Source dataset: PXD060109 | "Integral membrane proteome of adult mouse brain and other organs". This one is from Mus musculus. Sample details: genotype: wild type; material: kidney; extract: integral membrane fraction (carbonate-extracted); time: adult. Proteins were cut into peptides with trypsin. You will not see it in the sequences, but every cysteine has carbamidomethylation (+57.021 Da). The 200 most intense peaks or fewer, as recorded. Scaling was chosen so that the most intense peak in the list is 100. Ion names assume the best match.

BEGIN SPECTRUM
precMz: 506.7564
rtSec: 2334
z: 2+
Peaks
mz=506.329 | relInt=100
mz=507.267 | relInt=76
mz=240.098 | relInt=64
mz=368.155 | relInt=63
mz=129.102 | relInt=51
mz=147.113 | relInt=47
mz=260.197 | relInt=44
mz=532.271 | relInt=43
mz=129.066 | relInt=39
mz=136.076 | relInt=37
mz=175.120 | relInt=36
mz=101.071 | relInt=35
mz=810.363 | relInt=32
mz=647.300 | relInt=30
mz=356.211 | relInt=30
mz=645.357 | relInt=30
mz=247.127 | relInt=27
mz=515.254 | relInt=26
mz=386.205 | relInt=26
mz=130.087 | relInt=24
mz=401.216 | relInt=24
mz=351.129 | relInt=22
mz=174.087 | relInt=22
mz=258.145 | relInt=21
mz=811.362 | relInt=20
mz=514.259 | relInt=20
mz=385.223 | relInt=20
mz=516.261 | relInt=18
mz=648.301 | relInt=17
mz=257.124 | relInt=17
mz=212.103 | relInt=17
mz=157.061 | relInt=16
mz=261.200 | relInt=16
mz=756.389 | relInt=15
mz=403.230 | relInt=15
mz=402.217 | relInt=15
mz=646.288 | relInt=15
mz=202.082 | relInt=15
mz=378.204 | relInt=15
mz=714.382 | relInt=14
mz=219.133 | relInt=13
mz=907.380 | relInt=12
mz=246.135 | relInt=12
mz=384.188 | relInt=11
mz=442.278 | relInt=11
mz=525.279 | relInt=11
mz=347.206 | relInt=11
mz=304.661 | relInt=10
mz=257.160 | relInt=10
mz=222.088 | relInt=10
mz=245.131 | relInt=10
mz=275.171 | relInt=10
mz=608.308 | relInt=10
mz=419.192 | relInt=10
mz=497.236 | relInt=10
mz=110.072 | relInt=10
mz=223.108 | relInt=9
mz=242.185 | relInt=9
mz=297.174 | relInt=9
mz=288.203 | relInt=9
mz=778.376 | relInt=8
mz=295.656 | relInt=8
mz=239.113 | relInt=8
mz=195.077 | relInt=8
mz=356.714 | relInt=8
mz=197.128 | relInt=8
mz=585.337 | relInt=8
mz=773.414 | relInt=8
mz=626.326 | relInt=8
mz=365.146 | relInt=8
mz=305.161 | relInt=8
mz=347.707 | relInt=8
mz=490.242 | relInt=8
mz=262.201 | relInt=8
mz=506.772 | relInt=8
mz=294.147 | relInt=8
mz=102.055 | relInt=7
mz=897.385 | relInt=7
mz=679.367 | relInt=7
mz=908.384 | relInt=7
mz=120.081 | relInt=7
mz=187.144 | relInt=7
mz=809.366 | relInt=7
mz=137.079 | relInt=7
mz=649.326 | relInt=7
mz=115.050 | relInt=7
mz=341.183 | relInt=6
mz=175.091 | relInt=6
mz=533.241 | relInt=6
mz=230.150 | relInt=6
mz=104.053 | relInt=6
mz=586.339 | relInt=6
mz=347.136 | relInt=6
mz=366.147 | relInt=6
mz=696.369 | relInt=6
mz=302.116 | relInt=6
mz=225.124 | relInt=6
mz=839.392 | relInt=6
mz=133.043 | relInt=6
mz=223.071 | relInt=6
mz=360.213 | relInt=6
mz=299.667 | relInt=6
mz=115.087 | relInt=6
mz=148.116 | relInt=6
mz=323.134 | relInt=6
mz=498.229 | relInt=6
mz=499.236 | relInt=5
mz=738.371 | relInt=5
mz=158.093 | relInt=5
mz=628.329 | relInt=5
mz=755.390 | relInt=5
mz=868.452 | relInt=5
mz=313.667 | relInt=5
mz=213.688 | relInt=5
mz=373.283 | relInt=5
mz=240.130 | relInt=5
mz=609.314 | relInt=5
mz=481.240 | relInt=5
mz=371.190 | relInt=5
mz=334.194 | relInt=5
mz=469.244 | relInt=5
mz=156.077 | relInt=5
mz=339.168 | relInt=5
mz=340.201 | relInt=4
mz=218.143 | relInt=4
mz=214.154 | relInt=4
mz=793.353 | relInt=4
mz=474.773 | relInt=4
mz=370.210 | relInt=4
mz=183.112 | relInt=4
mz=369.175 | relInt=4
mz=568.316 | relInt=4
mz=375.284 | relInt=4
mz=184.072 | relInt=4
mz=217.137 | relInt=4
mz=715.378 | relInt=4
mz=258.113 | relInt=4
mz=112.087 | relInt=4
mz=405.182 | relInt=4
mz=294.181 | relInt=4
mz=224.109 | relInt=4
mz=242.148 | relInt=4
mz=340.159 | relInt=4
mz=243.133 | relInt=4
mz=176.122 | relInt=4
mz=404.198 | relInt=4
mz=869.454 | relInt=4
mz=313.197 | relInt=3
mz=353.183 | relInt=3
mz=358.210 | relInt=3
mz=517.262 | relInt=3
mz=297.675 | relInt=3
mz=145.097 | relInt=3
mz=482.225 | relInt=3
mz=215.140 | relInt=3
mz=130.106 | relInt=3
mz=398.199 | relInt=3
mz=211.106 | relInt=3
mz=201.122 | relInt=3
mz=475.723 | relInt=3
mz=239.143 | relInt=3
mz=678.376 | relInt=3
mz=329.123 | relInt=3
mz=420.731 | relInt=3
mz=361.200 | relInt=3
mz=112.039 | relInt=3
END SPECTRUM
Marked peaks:
- 101.071: Imm-Q
- 102.055: Imm-E
- 112.039: b1
- 129.102: y1-H2O
- 130.087: y1-NH3
- 130.106: y1-H2O M+1
- 147.113: y1
- 148.116: y1 M+1
- 212.103: a2
- 222.088: b2-H2O
- 223.071: b2-NH3
- 240.098: b2
- 257.160: y2-H2O
- 258.145: y2-NH3
- 275.171: y2
- 340.159: a3
- 351.129: b3-NH3
- 353.183: internal QLE-H2O
- 368.155: b3
- 370.210: internal QQL
- 371.190: internal QLE
- 378.204: y6-H2O++
- 386.205: y3-NH3
- 403.230: y3
- 481.240: b4
- 514.259: y4-H2O
- 532.271: y4
- 628.329: y5-NH3
- 645.357: y5
- 756.389: y6-NH3
- 773.414: y6
Top candidate: [-17.0265]-QQQLEQQK (0.99)
Calculated mass: 1011.4985 Da | Precursor mass error: -0.3 ppm | Intensity explained: 30% | Bonds covered: 7 of 7 | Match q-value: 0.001 | Taxon: Mus musculus
Apparently also in the isolation window: NSYMNPER, 2+, precursor 505.72. Ions: y1 175.120, b2 202.082, b3 365.146, y3 401.216, y4 515.254, y6 809.366